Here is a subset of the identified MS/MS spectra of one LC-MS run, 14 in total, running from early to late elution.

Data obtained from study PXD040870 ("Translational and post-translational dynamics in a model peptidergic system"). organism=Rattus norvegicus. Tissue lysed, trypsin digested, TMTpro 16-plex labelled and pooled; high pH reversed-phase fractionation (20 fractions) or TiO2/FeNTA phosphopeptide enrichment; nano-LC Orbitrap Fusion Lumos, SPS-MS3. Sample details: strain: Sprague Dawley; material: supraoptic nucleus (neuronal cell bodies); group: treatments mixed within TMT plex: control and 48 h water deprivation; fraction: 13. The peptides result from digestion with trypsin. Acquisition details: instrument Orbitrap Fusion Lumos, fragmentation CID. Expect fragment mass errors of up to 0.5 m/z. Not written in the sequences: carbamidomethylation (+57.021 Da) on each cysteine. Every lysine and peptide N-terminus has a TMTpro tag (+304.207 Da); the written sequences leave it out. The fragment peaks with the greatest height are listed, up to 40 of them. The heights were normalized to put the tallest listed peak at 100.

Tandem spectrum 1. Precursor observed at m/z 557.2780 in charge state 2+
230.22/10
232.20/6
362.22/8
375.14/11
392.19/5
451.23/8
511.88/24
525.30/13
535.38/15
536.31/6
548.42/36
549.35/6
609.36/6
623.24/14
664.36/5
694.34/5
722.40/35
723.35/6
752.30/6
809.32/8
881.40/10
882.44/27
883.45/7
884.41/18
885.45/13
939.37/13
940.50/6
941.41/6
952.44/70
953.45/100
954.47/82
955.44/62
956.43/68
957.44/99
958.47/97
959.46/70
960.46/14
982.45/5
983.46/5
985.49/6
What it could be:
1. GTCVCGR [90%]
PTMs: only the fixed ones
Molecular formula: C37[13C]7H77N13[15N]2O14S2
Calculated mass: 1112.5391 Da
Organism: Rattus norvegicus
Matched peaks:
y2	232.20
b1	362.22
y3-NH3	375.14
y3	392.19
precursor-H2O²⁺	548.42
b3	623.24
a4	694.34
b4	722.40
b4 isotope	723.35
y6	752.30
b5	882.44
b5 isotope	883.45
b6	939.37
b6 isotope	940.50

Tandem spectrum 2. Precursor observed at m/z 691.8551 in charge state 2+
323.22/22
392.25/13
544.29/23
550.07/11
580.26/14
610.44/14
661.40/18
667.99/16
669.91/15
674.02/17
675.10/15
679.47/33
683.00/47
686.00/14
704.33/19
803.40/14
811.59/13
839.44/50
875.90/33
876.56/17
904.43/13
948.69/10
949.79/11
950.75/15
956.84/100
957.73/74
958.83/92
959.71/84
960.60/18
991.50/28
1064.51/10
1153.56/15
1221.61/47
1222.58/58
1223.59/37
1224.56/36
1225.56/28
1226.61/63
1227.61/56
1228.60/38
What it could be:
1. SSTVCPQGSR [99%]
PTMs: only the fixed ones
Molecular formula: C49[13C]7H96N16[15N]2O20S
Calculated mass: 1381.6945 Da
Organism: Rattus norvegicus
Matched peaks:
b1	392.25
y5	544.29
b3	580.26
b4-H2O	661.40
b4	679.47
precursor-H2O²⁺	683.00
y6	704.33
y7	803.40
b5	839.44
y8	904.43
y9	991.50
b7	1064.51

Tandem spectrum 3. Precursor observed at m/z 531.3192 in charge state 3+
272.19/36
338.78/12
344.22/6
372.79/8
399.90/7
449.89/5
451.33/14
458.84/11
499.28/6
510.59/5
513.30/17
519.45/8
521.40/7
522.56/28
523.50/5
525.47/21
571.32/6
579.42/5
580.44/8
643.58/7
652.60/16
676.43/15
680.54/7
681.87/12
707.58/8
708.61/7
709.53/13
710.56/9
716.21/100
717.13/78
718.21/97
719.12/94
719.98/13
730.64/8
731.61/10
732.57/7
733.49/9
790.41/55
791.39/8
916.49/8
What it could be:
1. RPEAASPQK [90%]
PTMs: only the fixed ones
Molecular formula: C57[13C]14H120N16[15N]4O20
Calculated mass: 1590.9339 Da
Organism: Rattus norvegicus
Matched peaks:
y3²⁺	338.78
b3²⁺	344.22
b6-H2O²⁺	449.89
y1	451.33
b6²⁺	458.84
precursor-H2O³⁺	525.47
b8²⁺	571.32
y2	579.42
y3	676.43
b6	916.49

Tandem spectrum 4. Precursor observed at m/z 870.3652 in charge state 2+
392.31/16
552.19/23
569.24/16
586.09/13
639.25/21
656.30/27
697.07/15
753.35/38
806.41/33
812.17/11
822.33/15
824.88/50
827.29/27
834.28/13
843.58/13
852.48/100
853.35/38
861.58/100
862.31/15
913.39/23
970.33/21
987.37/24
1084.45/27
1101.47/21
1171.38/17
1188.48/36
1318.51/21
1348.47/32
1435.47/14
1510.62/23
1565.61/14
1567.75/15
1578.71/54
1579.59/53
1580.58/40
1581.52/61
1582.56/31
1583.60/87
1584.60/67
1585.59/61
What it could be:
1. SCSNCGNSFCSR [99%]
PTMs: only the fixed ones
Molecular formula: C60[13C]7H107N21[15N]2O25S3
Calculated mass: 1738.7146 Da
Organism: Rattus norvegicus
Matched peaks:
b1	392.31
b2 or y4-NH3	552.19
y4	569.24
b3 or y5-NH3	639.25
y5	656.30
b4	753.35
y7	827.29
precursor-H2O²⁺	861.58
precursor-NH3²⁺	862.31
b5	913.39
b6 or y8-NH3	970.33
y8	987.37
b7	1084.45
y9	1101.47
b8 or y10-NH3	1171.38
y10	1188.48
b9	1318.51
y11	1348.47
b11	1565.61

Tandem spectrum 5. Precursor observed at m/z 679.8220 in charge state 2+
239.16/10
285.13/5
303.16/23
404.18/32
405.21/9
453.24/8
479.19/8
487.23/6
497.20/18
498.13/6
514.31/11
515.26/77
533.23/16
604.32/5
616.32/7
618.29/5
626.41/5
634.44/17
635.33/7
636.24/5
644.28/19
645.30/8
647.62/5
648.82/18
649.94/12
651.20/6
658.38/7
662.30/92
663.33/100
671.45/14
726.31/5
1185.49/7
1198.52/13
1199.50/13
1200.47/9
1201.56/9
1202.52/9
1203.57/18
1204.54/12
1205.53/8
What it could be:
1. SIECCTER [90%]
PTMs: only the fixed ones
Molecular formula: C47[13C]7H92N14[15N]2O20S2
Calculated mass: 1357.6291 Da
Organism: Rattus norvegicus
Matched peaks:
b2-H2O	487.23
b3-H2O	616.32
b3	634.44
b3 isotope	635.33

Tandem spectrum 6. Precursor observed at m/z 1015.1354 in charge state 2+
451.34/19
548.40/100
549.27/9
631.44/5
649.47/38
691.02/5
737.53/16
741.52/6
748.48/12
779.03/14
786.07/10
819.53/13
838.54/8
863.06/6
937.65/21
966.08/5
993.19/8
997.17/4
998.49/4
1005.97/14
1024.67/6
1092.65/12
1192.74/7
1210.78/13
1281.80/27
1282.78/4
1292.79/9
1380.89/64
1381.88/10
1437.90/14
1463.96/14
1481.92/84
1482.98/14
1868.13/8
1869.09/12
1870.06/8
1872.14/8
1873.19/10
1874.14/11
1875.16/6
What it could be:
1. KTVSWAVTPK [99%]
PTMs: only the fixed ones
Molecular formula: C76[13C]21H160N16[15N]6O23
Calculated mass: 2028.2553 Da
Matched peaks:
y1	451.34
y2	548.40
y2 isotope	549.27
y3-H2O	631.44
y3	649.47
b7²⁺	691.02
b1	737.53
b8²⁺	741.52
y4	748.48
y5	819.53
b2	838.54
b3	937.65
precursor-H2O²⁺	1005.97
b4	1024.67
y7	1092.65
b5-H2O	1192.74
b5	1210.78
b6	1281.80
b6 isotope	1282.78
y9	1292.79
b7	1380.89
b7 isotope	1381.88
b8-H2O	1463.96
b8	1481.92
b8 isotope	1482.98

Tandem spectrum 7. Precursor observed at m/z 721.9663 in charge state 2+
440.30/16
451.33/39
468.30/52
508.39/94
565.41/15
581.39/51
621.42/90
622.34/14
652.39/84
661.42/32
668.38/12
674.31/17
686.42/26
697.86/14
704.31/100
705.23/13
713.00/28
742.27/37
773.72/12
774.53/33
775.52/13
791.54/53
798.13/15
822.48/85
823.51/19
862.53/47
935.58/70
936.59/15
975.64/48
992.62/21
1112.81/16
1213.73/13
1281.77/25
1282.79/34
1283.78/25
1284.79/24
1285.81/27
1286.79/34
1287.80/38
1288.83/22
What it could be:
1. YLAAVLGK [99%]
PTMs: only the fixed ones
Molecular formula: C56[13C]14H117N11[15N]4O16
Calculated mass: 1441.9154 Da
Matched peaks:
a1	440.30
y1	451.33
b1	468.30
y2	508.39
b2	581.39
y3	621.42
y3 isotope	622.34
b3	652.39
precursor-H2O²⁺	713.00
y5	791.54
b5	822.48
b5 isotope	823.51
y6	862.53
b6	935.58
b6 isotope	936.59
y7	975.64
b7	992.62

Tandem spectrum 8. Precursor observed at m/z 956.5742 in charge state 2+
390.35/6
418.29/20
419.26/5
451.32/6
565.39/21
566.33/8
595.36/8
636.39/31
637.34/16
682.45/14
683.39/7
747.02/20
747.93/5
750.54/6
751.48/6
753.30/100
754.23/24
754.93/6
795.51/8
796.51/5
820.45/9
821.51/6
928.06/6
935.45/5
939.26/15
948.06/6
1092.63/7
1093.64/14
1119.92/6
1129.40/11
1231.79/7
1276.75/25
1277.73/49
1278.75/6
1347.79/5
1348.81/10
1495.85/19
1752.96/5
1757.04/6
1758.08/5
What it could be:
1. IFAPSPSLLSGSK [99%]
PTMs: only the fixed ones
Molecular formula: C76[13C]14H148N16[15N]4O24
Calculated mass: 1911.1326 Da
Organism: Rattus norvegicus
Matched peaks:
a1	390.35
b1	418.29
b1 isotope	419.26
y1	451.32
b2	565.39
b2 isotope	566.33
y3	595.36
b3	636.39
b3 isotope	637.34
y4	682.45
y4 isotope	683.39
y5	795.51
y5 isotope	796.51
b5	820.45
b5 isotope	821.51
y8	1092.63
y10	1276.75
y11	1347.79

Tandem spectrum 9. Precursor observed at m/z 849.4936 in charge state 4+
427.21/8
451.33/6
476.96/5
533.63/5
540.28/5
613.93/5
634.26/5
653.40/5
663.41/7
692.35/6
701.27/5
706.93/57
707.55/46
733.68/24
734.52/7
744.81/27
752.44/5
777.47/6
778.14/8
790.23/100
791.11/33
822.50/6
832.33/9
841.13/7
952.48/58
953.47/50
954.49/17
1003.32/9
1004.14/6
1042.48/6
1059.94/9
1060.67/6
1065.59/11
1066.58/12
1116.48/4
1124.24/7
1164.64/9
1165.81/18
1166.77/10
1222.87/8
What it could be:
1. KQEWTAIIPNSQLIVIPYPHSVPR [90%]
PTMs: only the fixed ones
Molecular formula: C146[13C]14H254N36[15N]4O40
Calculated mass: 3393.9422 Da
Matched peaks:
y8²⁺	476.96
y6	692.35
b7²⁺	733.68
b8²⁺	790.23
y8	952.48
b12²⁺	1003.32
b13²⁺	1059.94
y9	1065.59
b14²⁺	1116.48
y10	1164.64
b15²⁺	1165.81

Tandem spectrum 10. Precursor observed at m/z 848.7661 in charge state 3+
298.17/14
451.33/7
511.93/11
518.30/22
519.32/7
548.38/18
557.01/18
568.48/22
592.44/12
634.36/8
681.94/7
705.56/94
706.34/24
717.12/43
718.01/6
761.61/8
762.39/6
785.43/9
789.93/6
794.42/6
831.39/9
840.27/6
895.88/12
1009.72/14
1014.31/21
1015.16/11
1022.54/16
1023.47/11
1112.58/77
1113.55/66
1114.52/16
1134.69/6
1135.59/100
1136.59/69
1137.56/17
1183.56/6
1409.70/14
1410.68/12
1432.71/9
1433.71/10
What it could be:
1. SELCLDLPEAPDDPAVLETR [90%]
PTMs: only the fixed ones
Molecular formula: C103[13C]7H179N25[15N]2O39S
Calculated mass: 2543.2750 Da
Matched peaks:
b6²⁺	511.93
y4	518.30
y4 isotope	519.32
y10²⁺	557.01
b7²⁺	568.48
y11²⁺	592.44
b3	634.36
y13²⁺	705.56
b10²⁺	717.12
y7	785.43
b4	794.42
b16²⁺	1014.31
b6	1022.54
b6 isotope	1023.47
y10	1112.58
y10 isotope	1113.55
b7	1135.59
b7 isotope	1136.59
y11	1183.56
y13	1409.70
y13 isotope	1410.68
b10	1432.71
b10 isotope	1433.71

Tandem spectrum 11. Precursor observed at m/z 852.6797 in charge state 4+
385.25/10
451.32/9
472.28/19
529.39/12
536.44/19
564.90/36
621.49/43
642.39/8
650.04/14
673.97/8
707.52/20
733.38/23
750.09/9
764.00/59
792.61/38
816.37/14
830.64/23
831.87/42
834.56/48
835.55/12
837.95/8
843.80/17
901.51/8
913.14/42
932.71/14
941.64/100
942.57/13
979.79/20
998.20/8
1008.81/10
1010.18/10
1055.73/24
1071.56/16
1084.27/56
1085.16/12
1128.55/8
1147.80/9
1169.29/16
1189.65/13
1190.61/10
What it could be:
1. DSPEPAGLGIGDIGPEGDLGAAGGGDGELGSPLR [90%]
PTMs: only the fixed ones
Molecular formula: C138[13C]7H232N38[15N]2O54
Calculated mass: 3406.6813 Da
Organism: Rattus norvegicus
Matched peaks:
y3	385.25
y4	472.28
y5	529.39
b8²⁺	536.44
b9²⁺	564.90
b10²⁺	621.49
y6	642.39
b11²⁺	650.04
b12²⁺	707.52
b4	733.38
b13²⁺	764.00
b14²⁺	792.61
b6	901.51
y20²⁺	913.14
y21²⁺	941.64
y22²⁺	998.20
y23²⁺	1055.73
b8	1071.56
y24²⁺	1084.27
b9	1128.55
b22²⁺	1147.80
y26²⁺	1169.29

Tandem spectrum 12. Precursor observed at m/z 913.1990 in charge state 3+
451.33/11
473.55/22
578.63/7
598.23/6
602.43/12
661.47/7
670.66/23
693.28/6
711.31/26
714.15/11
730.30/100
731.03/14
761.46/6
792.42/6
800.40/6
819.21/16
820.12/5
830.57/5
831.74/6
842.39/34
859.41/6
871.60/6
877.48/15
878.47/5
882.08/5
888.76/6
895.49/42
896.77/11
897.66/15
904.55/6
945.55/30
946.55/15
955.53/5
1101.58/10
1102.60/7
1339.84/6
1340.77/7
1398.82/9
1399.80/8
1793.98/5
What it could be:
1. LALPMSPSPLSPSPIPSPNVK [90%]
PTMs: only the fixed ones
Molecular formula: C113[13C]14H211N25[15N]4O34S
Calculated mass: 2736.5745 Da
Organism: Rattus norvegicus
Matched peaks:
y1	451.33
y6²⁺	473.55
y8²⁺	578.63
b3	602.43
y10-H2O²⁺	661.47
y10²⁺	670.66
y11²⁺	714.15
y4	761.46
b13²⁺	792.42
y13²⁺	819.21
b15²⁺	896.77
y6	945.55
y6 isotope	946.55
b8	1101.58
b8 isotope	1102.60
y10	1339.84
b11	1398.82
b11 isotope	1399.80

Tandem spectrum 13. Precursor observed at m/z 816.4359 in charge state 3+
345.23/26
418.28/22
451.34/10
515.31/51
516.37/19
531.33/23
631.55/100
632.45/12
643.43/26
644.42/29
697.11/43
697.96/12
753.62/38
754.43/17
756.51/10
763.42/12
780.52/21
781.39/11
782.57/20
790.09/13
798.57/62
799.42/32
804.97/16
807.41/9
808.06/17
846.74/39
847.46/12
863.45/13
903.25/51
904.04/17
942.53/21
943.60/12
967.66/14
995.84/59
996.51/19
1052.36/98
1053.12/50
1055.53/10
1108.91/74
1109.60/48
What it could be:
1. AETAGEAQQAMLEGLQGILGR [90%]
PTMs: only the fixed ones
Molecular formula: C97[13C]7H176N28[15N]2O35S
Calculated mass: 2446.2811 Da
Matched peaks:
y3	345.23
y5	515.31
y5 isotope	516.37
b10²⁺	631.55
y6	643.43
b11²⁺	697.11
b12²⁺	753.62
y7	756.51
b14²⁺	846.74
b6	863.45
b15²⁺	903.25
y9	942.53
y9 isotope	943.60
b17²⁺	995.84
b18²⁺	1052.36
y10	1055.53
b19²⁺	1108.91

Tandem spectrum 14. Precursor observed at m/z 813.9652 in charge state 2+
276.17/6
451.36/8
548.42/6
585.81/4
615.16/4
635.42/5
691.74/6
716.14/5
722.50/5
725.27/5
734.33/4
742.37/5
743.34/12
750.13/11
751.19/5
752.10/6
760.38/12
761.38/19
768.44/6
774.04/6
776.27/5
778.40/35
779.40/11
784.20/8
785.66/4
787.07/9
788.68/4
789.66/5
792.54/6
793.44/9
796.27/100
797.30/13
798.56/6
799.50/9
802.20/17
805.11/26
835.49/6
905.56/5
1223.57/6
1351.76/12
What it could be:
1. VFQLISLMDTR [90%]
PTMs: only the fixed ones
Molecular formula: C67[13C]7H124N16[15N]2O20S
Calculated mass: 1625.9136 Da
Organism: Rattus norvegicus
Matched peaks:
y2	276.17
y5	635.42
y6	722.50
b4	792.54
precursor-H2O²⁺	805.11
y7	835.49
b5	905.56
y10	1223.57
b9	1351.76